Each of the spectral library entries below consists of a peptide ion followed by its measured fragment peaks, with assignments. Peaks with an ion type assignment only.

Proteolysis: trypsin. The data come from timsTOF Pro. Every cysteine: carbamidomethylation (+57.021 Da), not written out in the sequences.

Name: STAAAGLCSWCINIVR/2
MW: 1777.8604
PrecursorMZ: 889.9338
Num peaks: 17
313.144 196 b4-18
374.201 308 a5
384.181 376 b5-18
387.266 216 y3
402.193 737 b5
441.205 249 b6-18
459.210 308 b6
554.281 608 b7-18
572.299 955 b7
614.390 319 y5
724.851 598 y12(2+)
774.417 482 y6
960.492 486 y7
987.419 361 b10-18
1005.450 213 b10
1047.523 511 y8
1207.558 999 y9
Reliability: firm